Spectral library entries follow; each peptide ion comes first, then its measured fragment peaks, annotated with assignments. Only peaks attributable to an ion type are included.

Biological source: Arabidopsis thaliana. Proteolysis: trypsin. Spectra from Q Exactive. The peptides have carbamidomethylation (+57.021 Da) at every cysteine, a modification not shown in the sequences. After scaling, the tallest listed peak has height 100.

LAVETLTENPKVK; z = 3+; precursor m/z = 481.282
'471.320': 28 (y4)
'570.814': 19 (y10-H2O++)
'585.372': 30 (y5)
'629.352': 15 (y11++)
'714.421': 22 (y6)
'815.469': 100 (y7)
'928.535': 34 (y8)
'1012.562': 26 (y9-NH3)
'1029.584': 50 (y9)
Match probability: 99%

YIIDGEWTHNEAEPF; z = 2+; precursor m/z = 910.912
'843.364': 3 (y7)
'1115.509': 4 (b9)
'1229.566': 8 (b10)
'1358.609': 15 (b11)
'1429.638': 34 (b12)
'1530.694': 20 (a13)
'1540.681': 12 (b13-H2O)
'1544.665': 12 (y13)
'1558.687': 100 (b13)
Match probability: 99%